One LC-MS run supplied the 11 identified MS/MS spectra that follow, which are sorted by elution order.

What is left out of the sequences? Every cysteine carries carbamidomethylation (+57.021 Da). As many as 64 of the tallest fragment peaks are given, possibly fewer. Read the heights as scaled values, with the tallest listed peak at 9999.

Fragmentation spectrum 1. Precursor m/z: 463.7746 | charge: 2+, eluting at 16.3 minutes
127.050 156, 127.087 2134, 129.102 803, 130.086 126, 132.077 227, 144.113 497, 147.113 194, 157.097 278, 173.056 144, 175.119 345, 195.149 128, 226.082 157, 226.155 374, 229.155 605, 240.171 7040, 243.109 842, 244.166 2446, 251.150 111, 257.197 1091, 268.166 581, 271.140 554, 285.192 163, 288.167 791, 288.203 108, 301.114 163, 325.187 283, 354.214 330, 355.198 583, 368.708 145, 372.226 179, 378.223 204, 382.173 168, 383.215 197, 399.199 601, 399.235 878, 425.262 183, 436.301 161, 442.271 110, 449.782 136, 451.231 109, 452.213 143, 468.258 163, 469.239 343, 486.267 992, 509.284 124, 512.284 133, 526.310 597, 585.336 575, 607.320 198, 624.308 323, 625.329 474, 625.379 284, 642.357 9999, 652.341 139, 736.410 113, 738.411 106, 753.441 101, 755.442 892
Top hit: [Carbamyl]-KIGVNQPK
Reliability: 99%
Formula: C40H71N13O12
Theoretical neutral mass: 925.5345 Da
Mass error: +0.1 ppm
Matched intensity: 59%
Source protein: T-complex protein 1 subunit beta (CCT2, P78371)
Fragment annotation: 642.357: y(6); 244.166: y(2); 257.197: a(2); 486.267: y(4); 755.442: y(7); 243.109: int NQ; 129.102: y(1)-H2O; 399.199: int GVNQ; 355.198: y(3)-NH3; 268.166: b(2)-NH3; 585.336: y(5); 271.140: int GVN; 144.113: a(1); 625.329: y(6)-NH3; 226.155: y(2)-H2O; 469.239: y(4)-NH3; 354.214: y(3)-H2O; 325.187: b(3)-NH3; 157.097: int GV; 378.223: y(7)(2+); 147.113: y(1); 372.226: y(3); 285.192: b(2); 468.258: y(4)-H2O; 130.086: y(1)-NH3; 738.411: y(7)-NH3

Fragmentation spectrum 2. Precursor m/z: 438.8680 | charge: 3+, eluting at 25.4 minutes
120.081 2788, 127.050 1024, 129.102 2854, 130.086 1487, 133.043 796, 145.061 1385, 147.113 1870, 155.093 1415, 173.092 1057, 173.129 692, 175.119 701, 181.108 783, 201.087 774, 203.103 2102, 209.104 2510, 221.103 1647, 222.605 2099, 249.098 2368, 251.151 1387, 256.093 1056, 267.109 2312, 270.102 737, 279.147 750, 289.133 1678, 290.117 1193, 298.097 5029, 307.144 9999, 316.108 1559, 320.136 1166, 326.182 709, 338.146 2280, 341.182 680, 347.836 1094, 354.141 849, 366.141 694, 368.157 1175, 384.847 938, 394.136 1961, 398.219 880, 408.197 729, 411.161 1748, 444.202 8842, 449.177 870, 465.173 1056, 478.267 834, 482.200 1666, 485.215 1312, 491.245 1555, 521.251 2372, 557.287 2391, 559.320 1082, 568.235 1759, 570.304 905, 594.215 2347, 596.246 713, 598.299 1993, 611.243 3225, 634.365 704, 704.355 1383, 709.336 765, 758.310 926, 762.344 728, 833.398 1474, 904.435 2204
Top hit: [Carbamyl]-TEHAEFLHCK
Reliability: 99%
Formula: C56H83N17O18S
Theoretical neutral mass: 1313.5823 Da
Mass error: -0.1 ppm
Matched intensity: 71%
Source protein: Dynamin-2 (DNM2, P50570)
Fragment annotation: 307.144: y(2); 444.202: y(3); 298.097: int HC; 611.243: b(5); 129.102: y(1)-H2O; 120.081: imm. F; 209.104: int HA; 557.287: y(4); 521.251: y(8)(2+); 249.098: int EH-H2O; 267.109: int EH; 338.146: int EHA; 904.435: y(7); 222.605: y(3)(2+); 147.113: y(1); 411.161: b(3); 289.133: y(2)-H2O; 482.200: b(4); 130.086: y(1)-NH3; 833.398: y(6); 251.151: int LH; 145.061: b(1); 704.355: y(5); 485.215: int HAEF; 290.117: y(2)-NH3; 320.136: int EHA-H2O; 347.836: y(8)(3+); 173.092: int AE-CO; 256.093: b(2)-H2O; 758.310: b(6); 398.219: int FLH; 133.043: imm. C(cam); 181.108: int HA-CO; 201.087: int AE; 279.147: y(4)(2+); 270.102: int HC-CO; 408.197: y(6)-H2O(2+)

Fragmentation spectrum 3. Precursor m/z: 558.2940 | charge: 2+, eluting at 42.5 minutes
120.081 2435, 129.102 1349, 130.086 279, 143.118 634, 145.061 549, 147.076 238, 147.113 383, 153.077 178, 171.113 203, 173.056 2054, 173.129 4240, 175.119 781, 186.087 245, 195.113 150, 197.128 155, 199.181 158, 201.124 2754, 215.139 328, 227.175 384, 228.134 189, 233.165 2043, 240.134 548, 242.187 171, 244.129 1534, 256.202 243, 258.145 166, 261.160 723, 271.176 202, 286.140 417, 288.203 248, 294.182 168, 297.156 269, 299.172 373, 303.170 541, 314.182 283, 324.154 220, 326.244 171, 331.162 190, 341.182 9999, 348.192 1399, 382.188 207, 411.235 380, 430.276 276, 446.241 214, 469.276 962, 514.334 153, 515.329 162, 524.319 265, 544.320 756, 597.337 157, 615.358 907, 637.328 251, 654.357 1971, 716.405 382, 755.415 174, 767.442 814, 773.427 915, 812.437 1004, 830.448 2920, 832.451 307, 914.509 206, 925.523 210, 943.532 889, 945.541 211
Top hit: [Carbamyl]-ELGGTANAALR
Reliability: 99%
Formula: C45H78N16O17
Theoretical neutral mass: 1114.5731 Da
Mass error: +0.3 ppm
Matched intensity: 25%
Source protein: Regulator of G-protein signaling 14 (RGS14, O43566)
Fragment annotation: 830.448: y(9); 173.056: b(1); 812.437: y(9)-H2O; 773.427: y(8); 615.358: y(6); 943.532: y(10); 175.119: y(1); 544.320: y(5); 145.061: a(1); 286.140: b(2); 716.405: y(7); 430.276: y(4); 288.203: y(2); 925.523: y(10)-H2O; 271.176: y(2)-NH3; 228.134: int LGG; 755.415: y(8)-H2O; 258.145: a(2)

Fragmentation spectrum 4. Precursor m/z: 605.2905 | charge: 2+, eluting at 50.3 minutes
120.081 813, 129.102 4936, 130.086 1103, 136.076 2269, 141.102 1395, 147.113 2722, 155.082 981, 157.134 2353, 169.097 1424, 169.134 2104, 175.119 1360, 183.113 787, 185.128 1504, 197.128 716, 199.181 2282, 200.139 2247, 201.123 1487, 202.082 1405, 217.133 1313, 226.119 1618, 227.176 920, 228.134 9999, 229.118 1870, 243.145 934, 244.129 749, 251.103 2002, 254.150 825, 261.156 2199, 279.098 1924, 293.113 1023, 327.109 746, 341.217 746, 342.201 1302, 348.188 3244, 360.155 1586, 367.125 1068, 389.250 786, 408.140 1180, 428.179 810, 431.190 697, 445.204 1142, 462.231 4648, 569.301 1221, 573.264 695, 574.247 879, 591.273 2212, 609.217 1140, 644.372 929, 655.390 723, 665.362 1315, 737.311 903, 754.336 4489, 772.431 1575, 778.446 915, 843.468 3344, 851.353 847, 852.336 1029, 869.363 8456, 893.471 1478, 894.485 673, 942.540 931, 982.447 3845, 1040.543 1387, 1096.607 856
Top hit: [Carbamyl]-ALIDYENSNK
Reliability: 99%
Formula: C51H80N14O20
Theoretical neutral mass: 1208.5673 Da
Mass error: -0.7 ppm
Matched intensity: 66%
Source protein: Sorting nexin-5 (SNX5, Q9Y5X3)
Fragment annotation: 228.134: b(2); 869.363: y(7); 129.102: y(1)-H2O; 462.231: y(4); 754.336: y(6); 982.447: y(8); 348.188: y(3); 147.113: y(1); 199.181: int LI-CO; 136.076: imm. Y; 200.139: a(2); 591.273: y(5); 261.156: y(2); 251.103: int DY-CO; 279.098: int DY; 229.118: int ID; 201.123: int ID-CO; 202.082: int NS; 342.201: int LID; 408.140: int DYE; 445.204: y(4)-NH3; 130.086: y(1)-NH3; 852.336: y(7)-NH3; 293.113: int YE; 243.145: y(2)-H2O; 227.176: int LI; 737.311: y(6)-NH3; 574.247: y(5)-NH3; 851.353: y(7)-H2O; 244.129: y(2)-NH3; 341.217: b(3); 573.264: y(5)-H2O

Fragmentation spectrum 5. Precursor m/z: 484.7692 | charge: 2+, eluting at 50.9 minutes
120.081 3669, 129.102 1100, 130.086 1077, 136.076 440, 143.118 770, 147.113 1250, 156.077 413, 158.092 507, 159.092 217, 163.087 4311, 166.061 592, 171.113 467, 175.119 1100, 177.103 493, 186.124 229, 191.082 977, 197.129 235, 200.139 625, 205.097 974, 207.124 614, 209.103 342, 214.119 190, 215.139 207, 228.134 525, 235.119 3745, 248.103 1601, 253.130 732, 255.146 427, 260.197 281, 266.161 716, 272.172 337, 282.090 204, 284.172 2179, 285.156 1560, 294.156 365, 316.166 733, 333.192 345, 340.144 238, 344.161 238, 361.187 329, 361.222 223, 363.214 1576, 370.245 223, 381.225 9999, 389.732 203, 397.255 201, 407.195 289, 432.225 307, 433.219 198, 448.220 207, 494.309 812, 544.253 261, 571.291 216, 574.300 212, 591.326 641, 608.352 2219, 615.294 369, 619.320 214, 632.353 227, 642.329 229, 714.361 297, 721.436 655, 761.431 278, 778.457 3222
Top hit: [Carbamyl]-FGINIPHK
Reliability: 99%
Formula: C45H69N13O11
Theoretical neutral mass: 967.5240 Da
Mass error: -0.1 ppm
Matched intensity: 78%
Source protein: Protein kinase C eta type (PRKCH, P24723)
Fragment annotation: 381.225: y(3); 163.087: a(1); 235.119: int PH; 120.081: imm. F; 778.457: y(7); 608.352: y(5); 284.172: y(2); 248.103: b(2); 363.214: y(3)-H2O; 285.156: int GIN; 147.113: y(1); 129.102: y(1)-H2O; 130.086: y(1)-NH3; 191.082: b(1); 494.309: y(4); 143.118: int GI-CO; 266.161: y(2)-H2O; 721.436: y(6); 591.326: y(5)-NH3; 200.139: int IN-CO; 207.124: int PH-CO; 228.134: int IN; 171.113: int GI; 333.192: a(3); 361.187: b(3); 761.431: y(7)-NH3; 361.222: y(6)(2+); 571.291: b(5)-NH3; 389.732: y(7)(2+)

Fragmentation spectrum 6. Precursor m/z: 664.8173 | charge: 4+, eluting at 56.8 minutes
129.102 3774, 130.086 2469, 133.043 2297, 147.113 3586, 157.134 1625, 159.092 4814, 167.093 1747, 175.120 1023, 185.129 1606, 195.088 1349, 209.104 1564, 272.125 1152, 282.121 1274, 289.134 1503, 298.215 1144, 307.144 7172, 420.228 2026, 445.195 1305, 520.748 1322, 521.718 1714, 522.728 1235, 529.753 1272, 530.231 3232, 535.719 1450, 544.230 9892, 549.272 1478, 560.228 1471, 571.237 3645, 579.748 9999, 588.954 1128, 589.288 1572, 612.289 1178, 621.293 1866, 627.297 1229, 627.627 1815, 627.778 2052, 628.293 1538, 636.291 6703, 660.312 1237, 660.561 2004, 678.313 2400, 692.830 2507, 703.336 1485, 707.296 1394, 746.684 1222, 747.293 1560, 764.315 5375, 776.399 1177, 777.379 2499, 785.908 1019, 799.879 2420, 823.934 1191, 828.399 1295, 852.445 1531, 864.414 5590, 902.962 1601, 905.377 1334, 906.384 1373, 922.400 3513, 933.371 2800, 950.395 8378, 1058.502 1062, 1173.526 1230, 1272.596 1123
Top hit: [Carbamyl]-RCEAFGWHAIIVDGHSVEELCK
Reliability: 99%
Formula: C115H174N34O35S2
Theoretical neutral mass: 2655.2322 Da
Mass error: +3.0 ppm
Matched intensity: 86%
Source protein: Transketolase (TKT, P29401)
Fragment annotation: 579.748: b(9)(2+); 544.230: b(8)(2+); 950.395: b(7); 307.144: y(2); 636.291: b(10)(2+); 864.414: y(7); 764.315: b(6); 159.092: imm. W; 129.102: y(1)-H2O; 571.237: b(9)-NH3(2+); 147.113: y(1); 922.400: a(7); 933.371: b(7)-NH3; 692.830: b(11)(2+); 777.379: y(6); 130.086: y(1)-NH3; 799.879: b(13)(2+); 678.313: y(5); 133.043: imm. C(cam); 627.778: b(10)-NH3(2+); 420.228: y(3); 660.561: precursor-NH3(4+); 627.627: b(16)(3+) 13C; 167.093: int GH-CO; 157.134: int AI-CO; 185.129: int AI; 209.104: int HA; 747.293: b(6)-NH3; 628.293: y(11)-NH3(2+); 289.134: y(2)-H2O; 703.336: b(18)(3+); 549.272: y(4); 560.228: b(4); 535.719: b(8)-NH3(2+); 707.296: b(5); 195.088: int GH; 520.748: y(9)-H2O(2+); 445.195: int SVEE; 828.399: b(14)(2+); 282.121: int GHS; 529.753: y(9)(2+); 660.312: b(17)(3+); 1173.526: y(10); 627.297: b(16)(3+); 776.399: y(14)-H2O(2+); 272.125: int VDG; 298.215: int AII; 1272.596: y(11); 1058.502: y(9)

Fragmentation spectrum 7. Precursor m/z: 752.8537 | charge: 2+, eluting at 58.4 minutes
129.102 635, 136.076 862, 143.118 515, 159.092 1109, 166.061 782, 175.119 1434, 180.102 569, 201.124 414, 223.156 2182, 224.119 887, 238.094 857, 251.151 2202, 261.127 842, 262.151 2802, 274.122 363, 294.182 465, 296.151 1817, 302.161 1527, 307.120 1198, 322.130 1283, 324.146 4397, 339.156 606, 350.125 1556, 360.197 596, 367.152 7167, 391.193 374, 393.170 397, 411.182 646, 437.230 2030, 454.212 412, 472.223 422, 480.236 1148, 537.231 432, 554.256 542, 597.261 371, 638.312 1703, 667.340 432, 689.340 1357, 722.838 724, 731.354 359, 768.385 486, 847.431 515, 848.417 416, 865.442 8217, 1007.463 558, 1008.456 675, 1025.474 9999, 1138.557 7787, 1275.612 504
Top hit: [Carbamyl]-WHLCPTLYESR
Reliability: 99%
Formula: C67H97N19O19S
Theoretical neutral mass: 1503.6929 Da
Mass error: -0.0 ppm
Matched intensity: 69%
Source protein: UPF0696 protein C11orf68 (C11orf68, Q9H3H3)
Fragment annotation: 1025.474: y(8); 865.442: y(7); 1138.557: y(9); 367.152: b(2); 262.151: y(2); 251.151: int HL; 223.156: int HL-CO; 638.312: y(10)(2+); 175.119: y(1); 480.236: b(3); 159.092: imm. W; 136.076: imm. Y; 1008.456: y(8)-NH3; 411.182: int HLC; 339.156: a(2); 1007.463: y(8)-H2O; 554.256: y(4); 847.431: y(7)-H2O; 1275.612: y(10); 768.385: y(6); 537.231: y(4)-NH3; 667.340: y(5); 472.223: int LCPT; 848.417: y(7)-NH3; 391.193: y(3); 274.122: int LC

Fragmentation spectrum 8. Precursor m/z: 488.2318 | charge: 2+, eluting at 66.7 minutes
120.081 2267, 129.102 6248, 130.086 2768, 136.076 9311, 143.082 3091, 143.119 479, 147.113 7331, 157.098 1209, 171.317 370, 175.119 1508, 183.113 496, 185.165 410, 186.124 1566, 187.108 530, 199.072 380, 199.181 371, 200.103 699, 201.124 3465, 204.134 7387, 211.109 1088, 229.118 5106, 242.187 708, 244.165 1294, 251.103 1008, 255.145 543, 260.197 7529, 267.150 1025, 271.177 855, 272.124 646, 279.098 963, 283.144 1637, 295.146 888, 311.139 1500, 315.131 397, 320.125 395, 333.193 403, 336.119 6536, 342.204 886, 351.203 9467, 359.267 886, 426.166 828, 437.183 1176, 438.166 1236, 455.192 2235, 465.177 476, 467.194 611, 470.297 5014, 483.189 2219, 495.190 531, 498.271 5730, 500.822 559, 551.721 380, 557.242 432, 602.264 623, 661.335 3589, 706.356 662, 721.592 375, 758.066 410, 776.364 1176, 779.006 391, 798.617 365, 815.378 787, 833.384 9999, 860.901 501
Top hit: [Carbamyl]-VGDYFFGK
Reliability: 99%
Formula: C47H62N10O13
Theoretical neutral mass: 974.4498 Da
Mass error: -0.8 ppm
Matched intensity: 67%
Source protein: Endoplasmic reticulum aminopeptidase 1 (ERAP1, Q9NZ08)
Fragment annotation: 833.384: y(7); 351.203: y(3); 136.076: imm. Y; 204.134: y(2); 147.113: y(1); 336.119: int GDY; 129.102: y(1)-H2O; 498.271: y(4); 661.335: y(5); 143.082: b(1); 130.086: y(1)-NH3; 120.081: imm. F; 483.189: int GDYF; 283.144: int YF-CO; 186.124: y(2)-H2O; 311.139: int YF; 776.364: y(6); 267.150: int FF-CO; 251.103: int DY-CO; 279.098: int DY; 295.146: int FF; 426.166: int DYF; 815.378: y(7)-H2O; 200.103: b(2); 187.108: y(2)-NH3; 333.193: y(3)-H2O; 315.131: b(3)

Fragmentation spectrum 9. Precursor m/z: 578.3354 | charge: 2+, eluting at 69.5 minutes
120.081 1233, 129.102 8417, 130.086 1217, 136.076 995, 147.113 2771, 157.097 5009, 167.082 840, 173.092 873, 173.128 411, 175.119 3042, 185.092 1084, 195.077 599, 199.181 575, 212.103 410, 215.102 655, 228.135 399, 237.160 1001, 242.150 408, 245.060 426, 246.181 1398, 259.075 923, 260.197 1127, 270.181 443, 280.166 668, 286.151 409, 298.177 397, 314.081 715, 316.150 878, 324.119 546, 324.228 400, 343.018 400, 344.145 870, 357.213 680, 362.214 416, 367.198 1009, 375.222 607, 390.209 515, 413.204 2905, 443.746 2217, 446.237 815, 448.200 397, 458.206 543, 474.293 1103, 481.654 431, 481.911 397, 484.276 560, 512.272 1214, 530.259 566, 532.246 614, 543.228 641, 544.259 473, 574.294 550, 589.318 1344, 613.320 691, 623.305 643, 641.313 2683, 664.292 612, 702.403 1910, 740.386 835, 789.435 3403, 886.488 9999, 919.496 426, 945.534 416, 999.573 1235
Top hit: [Carbamyl]-ILPSLDVEVK
Reliability: 99%
Formula: C52H90N12O17
Theoretical neutral mass: 1154.6547 Da
Mass error: +1.3 ppm
Matched intensity: 67%
Source protein: Protein THEMIS (THEMIS, Q8N1K5)
Fragment annotation: 886.488: y(8); 129.102: a(1); 157.097: b(1); 789.435: y(7); 413.204: int PSLD; 147.113: y(1); 641.313: int PSLDVE; 443.746: y(8)(2+); 702.403: y(6); 246.181: y(2); 589.318: y(5); 999.573: y(9); 130.086: y(1)-NH3; 512.272: int PSLDV; 474.293: y(4); 185.092: int PS; 316.150: int SLD; 344.145: int DVE; 167.082: int PS-H2O; 357.213: y(3)-H2O; 280.166: int LPS-H2O; 215.102: int DV; 375.222: y(3); 270.181: b(2); 298.177: int LPS

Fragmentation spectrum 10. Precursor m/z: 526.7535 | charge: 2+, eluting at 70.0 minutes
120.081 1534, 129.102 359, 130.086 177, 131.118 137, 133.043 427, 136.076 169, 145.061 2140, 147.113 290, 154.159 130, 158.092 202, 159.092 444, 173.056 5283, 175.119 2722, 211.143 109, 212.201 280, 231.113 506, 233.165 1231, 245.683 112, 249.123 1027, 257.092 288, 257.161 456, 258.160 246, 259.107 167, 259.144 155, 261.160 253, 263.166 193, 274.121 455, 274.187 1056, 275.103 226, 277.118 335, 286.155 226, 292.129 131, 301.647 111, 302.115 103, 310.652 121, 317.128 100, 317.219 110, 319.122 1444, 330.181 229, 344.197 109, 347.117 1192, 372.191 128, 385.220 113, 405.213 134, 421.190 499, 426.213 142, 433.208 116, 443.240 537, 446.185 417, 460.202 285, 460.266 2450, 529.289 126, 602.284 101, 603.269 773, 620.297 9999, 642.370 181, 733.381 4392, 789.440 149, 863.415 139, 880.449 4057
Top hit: [Carbamyl]-EFICWVR
Reliability: 99%
Formula: C48H69N13O12S
Theoretical neutral mass: 1051.4909 Da
Mass error: +1.4 ppm
Matched intensity: 88%
Source protein: E3 ubiquitin-protein ligase RNF213 (RNF213, Q63HN8)
Fragment annotation: 620.297: y(4); 173.056: b(1); 733.381: y(5); 880.449: y(6); 175.119: y(1); 460.266: y(3); 145.061: a(1); 120.081: imm. F; 319.122: int CW-CO; 233.165: int FI-CO; 347.117: int CW; 274.187: y(2); 603.269: y(4)-NH3; 443.240: y(3)-NH3; 421.190: int FIC; 257.161: y(2)-NH3; 274.121: int IC; 159.092: imm. W; 133.043: imm. C(cam); 446.185: int CWV; 460.202: int ICW; 261.160: int FI; 258.160: int WV-CO; 286.155: int WV; 158.092: y(1)-NH3; 863.415: y(6)-NH3; 405.213: a(3); 292.129: a(2); 310.652: y(4)(2+); 433.208: b(3); 302.115: b(2)-H2O; 602.284: y(4)-H2O

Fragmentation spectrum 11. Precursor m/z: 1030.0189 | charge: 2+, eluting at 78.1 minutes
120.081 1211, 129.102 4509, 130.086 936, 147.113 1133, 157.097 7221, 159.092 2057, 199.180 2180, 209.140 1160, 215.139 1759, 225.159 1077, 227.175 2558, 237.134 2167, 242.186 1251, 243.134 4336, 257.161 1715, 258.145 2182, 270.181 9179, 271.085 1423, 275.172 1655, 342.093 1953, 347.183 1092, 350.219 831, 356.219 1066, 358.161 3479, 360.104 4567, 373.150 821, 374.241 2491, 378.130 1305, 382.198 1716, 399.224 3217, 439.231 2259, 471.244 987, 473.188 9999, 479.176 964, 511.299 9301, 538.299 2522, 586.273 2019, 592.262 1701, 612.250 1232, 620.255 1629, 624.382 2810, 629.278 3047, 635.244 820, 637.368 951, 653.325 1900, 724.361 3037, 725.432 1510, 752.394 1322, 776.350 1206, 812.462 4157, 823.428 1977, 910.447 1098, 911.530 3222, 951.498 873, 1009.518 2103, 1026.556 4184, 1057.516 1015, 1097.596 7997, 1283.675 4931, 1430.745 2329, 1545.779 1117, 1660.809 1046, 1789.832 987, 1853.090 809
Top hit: [Carbamyl]-LLEDDFWADVSTLHVQK
Reliability: 90%
Formula: C93H139N23O30
Theoretical neutral mass: 2058.0058 Da
Mass error: +8.5 ppm
Matched intensity: 76%
Source protein: Midasin (MDN1, Q9NU22)
Fragment annotation: 473.188: int LEDD; 511.299: y(4); 270.181: b(2); 1097.596: y(10); 157.097: b(1); 1283.675: y(11); 360.104: int EDD; 129.102: a(1); 243.134: int LE; 1026.556: y(9); 812.462: y(7); 358.161: int LED; 911.530: y(8); 399.224: b(3); 629.278: b(5); 624.382: y(5); 374.241: y(3); 1430.745: y(12); 439.231: int STLH; 258.145: y(2)-NH3; 237.134: int HV; 159.092: imm. W; 342.093: int EDD-H2O; 215.139: int TL; 257.161: y(2)-H2O; 275.172: y(2); 725.432: y(6); 378.130: int DDF; 242.186: a(2); 120.081: imm. F; 776.350: b(6); 209.140: int HV-CO; 147.113: y(1); 1545.779: y(13); 1660.809: y(14); 1789.832: y(15); 130.086: y(1)-NH3; 350.219: int LHV; 373.150: int WAD

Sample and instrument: Derived from Homo sapiens. Sample details: clinical group: histologically normal; time: adult; material: CD4+ T cells; extract: basic reversed-phase peptide fractionation; method: basic reversed-phase fractionation, LTQ Orbitrap Elite; fraction: 20. Proteins were digested with trypsin. The experiment used HCD for fragmentation.